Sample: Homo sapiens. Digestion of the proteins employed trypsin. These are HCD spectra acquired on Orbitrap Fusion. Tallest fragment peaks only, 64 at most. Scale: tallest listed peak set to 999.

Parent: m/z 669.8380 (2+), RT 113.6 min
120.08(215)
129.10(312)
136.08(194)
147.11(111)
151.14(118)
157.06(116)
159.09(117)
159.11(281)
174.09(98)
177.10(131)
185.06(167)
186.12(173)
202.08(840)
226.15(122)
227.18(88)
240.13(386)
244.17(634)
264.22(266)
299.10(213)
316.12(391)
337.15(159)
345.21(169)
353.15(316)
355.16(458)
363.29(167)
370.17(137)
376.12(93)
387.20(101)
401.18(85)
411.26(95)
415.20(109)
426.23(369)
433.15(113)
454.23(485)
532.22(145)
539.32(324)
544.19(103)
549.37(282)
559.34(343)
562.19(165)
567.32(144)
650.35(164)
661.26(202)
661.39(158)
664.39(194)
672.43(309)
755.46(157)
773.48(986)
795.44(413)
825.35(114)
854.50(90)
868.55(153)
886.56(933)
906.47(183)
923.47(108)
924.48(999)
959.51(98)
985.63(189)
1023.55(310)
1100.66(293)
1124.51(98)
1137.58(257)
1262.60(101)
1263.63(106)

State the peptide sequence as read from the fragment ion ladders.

A precursor at m/z 669.8380 with charge 2+ means a neutral mass of 1337.661 Da.

From a start of water plus a proton (19.018), the y ions read from the C-terminal end:
y1 151.14: +132.12 = K(+4.03)
y2 264.22: +113.08 = L/I
y3 363.29: +99.07 = V
y4 549.37: +186.08 = W
y5 664.39: +115.02 = D
y6 795.44: +131.05 = M
y7 924.48: +129.04 = E
y8 1023.55: +99.07 = V
y9 1137.58: +114.03 = N
From the final y ion to the whole peptide (MH+): 201.09 = possibly N + S (order not shown)

b ladder, starting at 1.007 for a proton, read from the N-terminus:
b2 202.08: +201.07 = possibly N + S (order not shown)
b3 316.12: +114.04 = N
b4 415.20: +99.08 = V

Putting the steps together: (201.07 Da)NVEMDWVLK[+4.0251]. This is not a full sequence. Each L may be isoleucine.

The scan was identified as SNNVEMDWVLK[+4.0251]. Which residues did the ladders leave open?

- SN: calculated 201.075, observed 201.07
Whole peptide: calculated 1337.659 Da, measured 1337.661.

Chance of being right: 99%
Identified fragments:
| m/z | ion |
|---|---|
| 924.48 | y7 |
| 202.08 | b2 |
| 454.23 | y7-NH3(2+) |
| 795.44 | y6 |
| 316.12 | b3 |
| 1023.55 | y8 |
| 549.37 | y4 |
| 264.22 | y2 |
| 1137.58 | y9 |
| 299.10 | b3-NH3 |
| 664.39 | y5 |
| 906.47 | y7-H2O |
| 185.06 | b2-NH3 |
| 363.29 | y3 |
| 562.19 | int. EMDW |
| 532.22 | int. MDWV |
| 151.14 | y1 |
| 159.09 | immonium W |
| 433.15 | int. MDW |
| 415.20 | b4 |
| 387.20 | a4 |
| 174.09 | a2 |
| 376.12 | int. EMD |
| 401.18 | int. DWV |